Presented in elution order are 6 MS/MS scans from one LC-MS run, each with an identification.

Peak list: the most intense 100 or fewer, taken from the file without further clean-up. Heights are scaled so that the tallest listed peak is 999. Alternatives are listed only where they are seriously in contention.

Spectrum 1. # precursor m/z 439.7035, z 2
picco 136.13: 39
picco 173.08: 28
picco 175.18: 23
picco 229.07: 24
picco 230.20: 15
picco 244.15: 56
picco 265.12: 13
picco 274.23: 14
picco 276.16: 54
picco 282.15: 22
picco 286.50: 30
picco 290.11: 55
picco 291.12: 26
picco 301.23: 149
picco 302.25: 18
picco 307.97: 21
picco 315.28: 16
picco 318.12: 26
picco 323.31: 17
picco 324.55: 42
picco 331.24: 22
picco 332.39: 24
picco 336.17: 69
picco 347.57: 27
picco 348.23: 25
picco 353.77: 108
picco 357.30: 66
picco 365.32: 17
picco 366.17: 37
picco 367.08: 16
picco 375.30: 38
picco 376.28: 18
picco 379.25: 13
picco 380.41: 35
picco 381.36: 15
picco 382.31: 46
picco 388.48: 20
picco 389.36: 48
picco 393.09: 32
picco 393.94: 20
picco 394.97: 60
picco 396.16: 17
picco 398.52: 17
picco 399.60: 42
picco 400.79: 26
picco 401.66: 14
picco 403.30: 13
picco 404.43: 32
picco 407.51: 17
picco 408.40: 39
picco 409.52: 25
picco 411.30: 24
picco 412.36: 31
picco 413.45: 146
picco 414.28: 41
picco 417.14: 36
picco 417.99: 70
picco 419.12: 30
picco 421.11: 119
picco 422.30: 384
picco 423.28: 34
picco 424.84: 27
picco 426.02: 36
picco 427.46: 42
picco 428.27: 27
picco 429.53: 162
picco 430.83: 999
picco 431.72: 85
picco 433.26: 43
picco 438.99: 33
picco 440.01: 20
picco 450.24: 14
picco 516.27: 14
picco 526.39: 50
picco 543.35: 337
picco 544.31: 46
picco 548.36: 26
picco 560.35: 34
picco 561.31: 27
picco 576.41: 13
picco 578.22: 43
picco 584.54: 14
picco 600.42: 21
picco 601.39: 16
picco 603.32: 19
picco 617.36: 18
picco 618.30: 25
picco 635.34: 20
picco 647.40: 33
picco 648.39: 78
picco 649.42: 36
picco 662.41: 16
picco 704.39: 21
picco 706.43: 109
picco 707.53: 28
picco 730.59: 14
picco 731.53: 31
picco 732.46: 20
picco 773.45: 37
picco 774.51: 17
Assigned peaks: [(244.15, "y2"), (301.23, "y3"), (543.35, "y5"), (706.43, "y6"), (353.77, "y6^2+"), (173.08, "b2"), (336.17, "b3"), (578.22, "b5"), (635.34, "b6"), (318.12, "b3-H2O"), (433.26, "b4-NH3"), (560.35, "b5-H2O"), (618.30, "b6-NH3"), (430.83, "prec-H2O^2+"), (136.13, "Imm-Y"), (544.31, "y5 M+1"), (707.53, "y6 M+1")]
Proposed peptide: DGYNQGPK
P(correct): 0.99
Next best: none close
Mass error: -0.6 ppm | Share of listed intensity explained: 41% | Bonds covered: 4 of 7

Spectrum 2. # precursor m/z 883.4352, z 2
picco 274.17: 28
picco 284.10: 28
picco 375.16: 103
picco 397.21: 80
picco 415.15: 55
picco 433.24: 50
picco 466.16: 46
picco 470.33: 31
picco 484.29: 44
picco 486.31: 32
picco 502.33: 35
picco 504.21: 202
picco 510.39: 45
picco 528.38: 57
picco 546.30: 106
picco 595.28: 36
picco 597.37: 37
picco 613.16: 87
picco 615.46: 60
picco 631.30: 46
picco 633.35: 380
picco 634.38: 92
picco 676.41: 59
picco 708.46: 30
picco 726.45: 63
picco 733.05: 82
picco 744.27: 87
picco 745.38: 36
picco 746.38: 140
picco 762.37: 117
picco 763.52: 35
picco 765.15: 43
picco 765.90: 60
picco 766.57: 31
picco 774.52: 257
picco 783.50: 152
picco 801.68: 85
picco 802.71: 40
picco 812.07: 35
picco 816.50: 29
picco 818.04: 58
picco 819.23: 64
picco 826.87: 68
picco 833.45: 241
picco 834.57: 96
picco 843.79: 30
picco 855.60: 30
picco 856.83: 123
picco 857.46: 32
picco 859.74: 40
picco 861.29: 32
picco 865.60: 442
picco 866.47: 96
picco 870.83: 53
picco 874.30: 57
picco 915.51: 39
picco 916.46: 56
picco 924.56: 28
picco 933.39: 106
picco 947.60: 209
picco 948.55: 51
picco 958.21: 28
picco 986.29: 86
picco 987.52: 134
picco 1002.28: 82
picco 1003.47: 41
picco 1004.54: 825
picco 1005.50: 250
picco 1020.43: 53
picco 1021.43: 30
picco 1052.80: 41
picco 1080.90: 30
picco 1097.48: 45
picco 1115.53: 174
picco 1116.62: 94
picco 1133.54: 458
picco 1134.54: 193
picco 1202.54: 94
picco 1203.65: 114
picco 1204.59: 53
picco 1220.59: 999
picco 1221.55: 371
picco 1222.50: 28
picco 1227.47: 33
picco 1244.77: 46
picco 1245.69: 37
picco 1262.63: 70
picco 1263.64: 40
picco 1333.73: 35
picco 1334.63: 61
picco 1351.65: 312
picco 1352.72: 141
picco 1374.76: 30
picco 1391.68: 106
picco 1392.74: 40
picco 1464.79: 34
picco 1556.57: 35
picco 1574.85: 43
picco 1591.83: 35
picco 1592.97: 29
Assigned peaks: [(375.16, "y3"), (504.21, "y4"), (746.38, "y6"), (833.45, "y7"), (947.60, "y8"), (1004.54, "y9"), (1133.54, "y10"), (1220.59, "y11"), (1351.65, "y12"), (676.41, "y12^2+"), (733.05, "y13^2+"), (783.50, "y14^2+"), (826.87, "y15^2+"), (546.30, "b5"), (762.37, "b7"), (933.39, "b9"), (1020.43, "b10"), (1262.63, "b12"), (1391.68, "b13"), (1591.83, "b15"), (486.31, "y4-H2O"), (816.50, "y7-NH3"), (987.52, "y9-NH3"), (1202.54, "y11-H2O"), (1203.65, "y11-NH3"), (1334.63, "y12-NH3"), (774.52, "y14-H2O^2+"), (284.10, "b3-H2O"), (397.21, "b4-H2O"), (528.38, "b5-H2O"), (744.27, "b7-H2O"), (915.51, "b9-H2O"), (916.46, "b9-NH3"), (633.35, "y5 or b6"), (1115.53, "b11-H2O or y10-H2O"), (763.52, "b7 M+1"), (834.57, "y7 M+1"), (948.55, "y8 M+1"), (1005.50, "y9 M+1"), (1021.43, "b10 M+1"), (1134.54, "y10 M+1"), (1204.59, "y11-NH3 M+1"), (1221.55, "y11 M+1"), (1263.64, "b12 M+1"), (1352.72, "y12 M+1"), (1392.74, "b13 M+1"), (1592.97, "b15 M+1")]
Proposed peptide: ISTLMSEGNSIEETVR
P(correct): 0.99
Next best: none close
Mass error: -0.3 ppm | Share of listed intensity explained: 71% | Bonds covered: 13 of 15

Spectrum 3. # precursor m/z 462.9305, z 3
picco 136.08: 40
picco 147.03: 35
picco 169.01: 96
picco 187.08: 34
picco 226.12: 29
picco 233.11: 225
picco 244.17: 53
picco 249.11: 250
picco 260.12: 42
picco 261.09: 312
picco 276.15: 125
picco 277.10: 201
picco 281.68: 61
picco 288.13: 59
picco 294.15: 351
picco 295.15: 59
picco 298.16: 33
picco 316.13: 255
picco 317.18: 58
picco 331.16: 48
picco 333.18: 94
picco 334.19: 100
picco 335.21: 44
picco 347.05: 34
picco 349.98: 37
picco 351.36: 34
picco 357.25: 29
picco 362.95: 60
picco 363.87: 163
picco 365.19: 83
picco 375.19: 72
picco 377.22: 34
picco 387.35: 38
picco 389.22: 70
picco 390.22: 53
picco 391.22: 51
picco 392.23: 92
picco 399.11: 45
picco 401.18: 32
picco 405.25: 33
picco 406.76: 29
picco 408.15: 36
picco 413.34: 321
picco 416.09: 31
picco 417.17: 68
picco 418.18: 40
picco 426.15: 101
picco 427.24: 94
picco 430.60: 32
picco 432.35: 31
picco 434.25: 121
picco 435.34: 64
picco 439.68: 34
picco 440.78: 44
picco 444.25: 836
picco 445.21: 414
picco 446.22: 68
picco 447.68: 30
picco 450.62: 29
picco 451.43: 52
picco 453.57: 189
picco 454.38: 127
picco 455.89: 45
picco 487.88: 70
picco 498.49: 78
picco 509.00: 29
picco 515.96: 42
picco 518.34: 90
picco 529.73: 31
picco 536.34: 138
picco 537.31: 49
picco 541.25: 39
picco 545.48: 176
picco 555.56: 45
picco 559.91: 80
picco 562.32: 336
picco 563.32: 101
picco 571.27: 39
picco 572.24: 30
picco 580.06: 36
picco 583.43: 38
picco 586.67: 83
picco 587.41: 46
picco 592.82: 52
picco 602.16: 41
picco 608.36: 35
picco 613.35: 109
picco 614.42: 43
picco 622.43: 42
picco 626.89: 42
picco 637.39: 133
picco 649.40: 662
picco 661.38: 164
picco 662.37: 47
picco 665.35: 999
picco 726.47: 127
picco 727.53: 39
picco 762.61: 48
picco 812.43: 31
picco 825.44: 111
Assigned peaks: [(147.03, "y1"), (261.09, "y2"), (392.23, "y3"), (562.32, "y5"), (661.38, "y6"), (613.35, "b6"), (726.47, "b7"), (363.87, "b7^2+"), (825.44, "b8"), (413.34, "b8^2+"), (563.32, "y5 M+1"), (614.42, "b6 M+1"), (662.37, "y6 M+1"), (727.53, "b7 M+1")]
Proposed peptide: TLGVNQLVVAMNK
P(correct): 0.90
Next best: none close
Mass error: -0.3 ppm | Share of listed intensity explained: 19% | Bonds covered: 6 of 12

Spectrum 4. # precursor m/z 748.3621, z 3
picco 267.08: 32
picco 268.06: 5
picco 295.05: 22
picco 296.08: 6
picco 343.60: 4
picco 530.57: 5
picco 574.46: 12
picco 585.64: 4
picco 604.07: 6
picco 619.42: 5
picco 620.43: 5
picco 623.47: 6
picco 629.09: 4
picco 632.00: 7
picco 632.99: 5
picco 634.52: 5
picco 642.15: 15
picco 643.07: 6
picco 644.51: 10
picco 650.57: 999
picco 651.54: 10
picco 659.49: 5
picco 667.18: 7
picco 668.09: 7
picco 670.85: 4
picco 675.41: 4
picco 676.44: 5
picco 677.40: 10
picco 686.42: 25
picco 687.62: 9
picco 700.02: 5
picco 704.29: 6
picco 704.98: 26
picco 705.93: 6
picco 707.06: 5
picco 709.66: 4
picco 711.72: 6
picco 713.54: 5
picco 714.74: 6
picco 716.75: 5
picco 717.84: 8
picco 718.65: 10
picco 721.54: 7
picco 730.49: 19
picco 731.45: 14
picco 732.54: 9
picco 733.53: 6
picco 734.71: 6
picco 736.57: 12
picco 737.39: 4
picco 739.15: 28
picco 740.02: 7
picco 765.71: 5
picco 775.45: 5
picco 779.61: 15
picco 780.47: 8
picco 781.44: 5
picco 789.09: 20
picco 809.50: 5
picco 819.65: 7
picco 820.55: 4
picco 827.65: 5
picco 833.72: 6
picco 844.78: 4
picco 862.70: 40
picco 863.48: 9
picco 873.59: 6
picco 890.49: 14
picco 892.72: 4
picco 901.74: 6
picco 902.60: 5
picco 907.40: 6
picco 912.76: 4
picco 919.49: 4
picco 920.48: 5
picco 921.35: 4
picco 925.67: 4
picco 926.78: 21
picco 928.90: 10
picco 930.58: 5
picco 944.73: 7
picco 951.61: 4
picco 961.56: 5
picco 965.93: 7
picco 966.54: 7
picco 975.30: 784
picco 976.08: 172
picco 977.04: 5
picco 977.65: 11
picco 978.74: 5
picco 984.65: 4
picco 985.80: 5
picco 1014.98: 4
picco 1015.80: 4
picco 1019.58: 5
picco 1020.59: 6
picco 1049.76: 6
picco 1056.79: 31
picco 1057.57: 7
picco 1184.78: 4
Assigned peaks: [(686.42, "y6"), (862.70, "y16^2+"), (926.78, "y17^2+"), (975.30, "y18^2+"), (650.57, "y18^3+"), (1056.79, "y19^2+"), (704.98, "y19^3+"), (295.05, "b2"), (267.08, "a2"), (687.62, "y6 M+1")]
Proposed peptide: MYPQFAATADKEGFPEIAEK
P(correct): 0.90
Next best: none close
Mass error: +1.3 ppm | Share of listed intensity explained: 72% | Bonds covered: 5 of 19

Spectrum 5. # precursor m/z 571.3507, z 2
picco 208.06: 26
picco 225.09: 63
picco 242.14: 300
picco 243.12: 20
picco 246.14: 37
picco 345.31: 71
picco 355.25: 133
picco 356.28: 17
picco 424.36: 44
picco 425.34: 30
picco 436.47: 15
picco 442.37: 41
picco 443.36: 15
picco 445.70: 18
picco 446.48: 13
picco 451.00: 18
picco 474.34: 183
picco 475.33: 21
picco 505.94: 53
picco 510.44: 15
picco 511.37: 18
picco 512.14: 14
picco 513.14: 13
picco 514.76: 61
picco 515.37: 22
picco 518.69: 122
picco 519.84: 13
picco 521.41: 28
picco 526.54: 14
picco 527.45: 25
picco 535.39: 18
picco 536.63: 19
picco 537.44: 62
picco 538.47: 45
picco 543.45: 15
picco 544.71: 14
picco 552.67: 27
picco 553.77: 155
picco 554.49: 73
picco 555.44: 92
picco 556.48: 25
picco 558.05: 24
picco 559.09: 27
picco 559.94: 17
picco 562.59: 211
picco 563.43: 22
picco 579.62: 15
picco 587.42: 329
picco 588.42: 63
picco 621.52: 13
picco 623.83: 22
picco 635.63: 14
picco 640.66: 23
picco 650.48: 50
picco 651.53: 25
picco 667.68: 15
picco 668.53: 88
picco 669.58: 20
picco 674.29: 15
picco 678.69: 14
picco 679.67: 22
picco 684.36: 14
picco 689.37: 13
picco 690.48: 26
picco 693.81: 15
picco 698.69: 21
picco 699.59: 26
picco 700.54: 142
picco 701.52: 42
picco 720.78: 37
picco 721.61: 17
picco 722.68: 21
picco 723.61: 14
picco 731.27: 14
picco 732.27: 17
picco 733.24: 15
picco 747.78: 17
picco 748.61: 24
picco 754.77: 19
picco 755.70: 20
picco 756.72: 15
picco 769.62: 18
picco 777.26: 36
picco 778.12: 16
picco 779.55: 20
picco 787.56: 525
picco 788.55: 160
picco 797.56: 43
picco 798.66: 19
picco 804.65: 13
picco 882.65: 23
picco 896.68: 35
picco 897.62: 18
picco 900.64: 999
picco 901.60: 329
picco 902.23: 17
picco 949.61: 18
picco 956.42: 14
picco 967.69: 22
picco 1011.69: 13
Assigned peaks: [(246.14, "y2"), (345.31, "y3"), (474.34, "y4"), (587.42, "y5"), (700.54, "y6"), (787.56, "y7"), (900.64, "y8"), (242.14, "b2"), (355.25, "b3"), (442.37, "b4"), (555.44, "b5"), (668.53, "b6"), (797.56, "b7"), (896.68, "b8"), (967.69, "b9"), (882.65, "y8-H2O"), (424.36, "b4-H2O"), (537.44, "b5-H2O"), (650.48, "b6-H2O"), (527.45, "a5"), (562.59, "prec-H2O^2+"), (356.28, "b3 M+1"), (443.36, "b4 M+1"), (475.33, "y4 M+1"), (556.48, "b5 M+1"), (588.42, "y5 M+1"), (669.58, "b6 M+1"), (701.52, "y6 M+1"), (788.55, "y7 M+1"), (798.66, "b7 M+1"), (897.62, "b8 M+1"), (901.60, "y8 M+1")]
Proposed peptide: LQLSLLEVAR
P(correct): 0.99
Next best: none close
Mass error: +0.2 ppm | Share of listed intensity explained: 71% | Bonds covered: 8 of 9

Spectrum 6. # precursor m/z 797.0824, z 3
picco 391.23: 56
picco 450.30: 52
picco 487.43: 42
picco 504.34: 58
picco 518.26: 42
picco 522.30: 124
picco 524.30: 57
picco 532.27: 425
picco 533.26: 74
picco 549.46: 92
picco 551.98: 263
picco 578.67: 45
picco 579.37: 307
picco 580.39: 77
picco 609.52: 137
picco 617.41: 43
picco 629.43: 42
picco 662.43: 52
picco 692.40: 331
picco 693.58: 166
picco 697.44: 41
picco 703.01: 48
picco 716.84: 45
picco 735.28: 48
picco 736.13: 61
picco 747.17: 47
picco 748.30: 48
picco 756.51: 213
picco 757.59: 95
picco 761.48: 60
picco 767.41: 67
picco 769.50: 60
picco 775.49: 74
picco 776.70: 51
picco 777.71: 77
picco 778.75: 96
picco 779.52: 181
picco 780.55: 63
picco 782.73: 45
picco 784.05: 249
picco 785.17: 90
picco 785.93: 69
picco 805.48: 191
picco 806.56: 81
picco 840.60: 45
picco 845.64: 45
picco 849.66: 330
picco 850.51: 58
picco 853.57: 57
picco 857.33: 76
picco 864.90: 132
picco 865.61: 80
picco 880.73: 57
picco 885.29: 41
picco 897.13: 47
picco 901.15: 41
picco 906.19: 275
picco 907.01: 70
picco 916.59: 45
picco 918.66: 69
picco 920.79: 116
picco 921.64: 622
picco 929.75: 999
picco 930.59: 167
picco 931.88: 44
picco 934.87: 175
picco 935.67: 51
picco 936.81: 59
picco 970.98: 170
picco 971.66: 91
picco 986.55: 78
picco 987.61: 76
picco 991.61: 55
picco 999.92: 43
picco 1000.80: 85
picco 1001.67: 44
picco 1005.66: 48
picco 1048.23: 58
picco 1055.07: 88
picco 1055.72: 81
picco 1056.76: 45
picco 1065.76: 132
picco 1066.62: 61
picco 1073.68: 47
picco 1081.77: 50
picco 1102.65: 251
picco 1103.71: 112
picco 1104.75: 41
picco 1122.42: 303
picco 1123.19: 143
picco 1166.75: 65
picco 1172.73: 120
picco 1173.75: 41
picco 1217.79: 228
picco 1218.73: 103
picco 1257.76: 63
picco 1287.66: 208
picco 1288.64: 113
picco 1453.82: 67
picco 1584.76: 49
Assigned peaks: [(391.23, "y3"), (522.30, "y4"), (579.37, "y5"), (692.40, "y6"), (805.48, "y7"), (918.66, "y8"), (1005.66, "y9"), (1102.65, "y10"), (551.98, "y10^2+"), (1217.79, "y11"), (609.52, "y11^2+"), (929.75, "y17^2+"), (532.27, "b5"), (629.43, "b6"), (986.55, "b9"), (1073.68, "b10"), (1172.73, "b11"), (1287.66, "b12"), (1584.76, "b15"), (849.66, "b16^2+"), (906.19, "b17^2+"), (934.87, "b18^2+"), (1065.76, "b20^2+"), (1122.42, "b21^2+"), (784.05, "b15-H2O^2+"), (533.26, "b5 M+1"), (580.39, "y5 M+1"), (693.58, "y6 M+1"), (806.56, "y7 M+1"), (1103.71, "y10 M+1"), (1173.75, "b11 M+1"), (1218.73, "y11 M+1"), (1288.64, "b12 M+1")]
Proposed peptide: LGFDVPLDESVDPSLIIGMMIK
P(correct): 0.99
Next best: none close
Mass error: -2.8 ppm | Share of listed intensity explained: 54% | Bonds covered: 15 of 21

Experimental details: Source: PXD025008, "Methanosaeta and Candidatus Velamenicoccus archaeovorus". The sample: run type: fraction series; organism: Methanosaeta and Candidatus Velamenicoccus archaeovorus (enrichment culture); material: cells; medium: methanogenic medium with limonene as carbon source; fraction: gel slice 10. Proteolytic enzyme: trypsin. Run on LTQ Orbitrap Velos, fragmented with CID. MS2 resolution: low (0.5 m/z tolerance).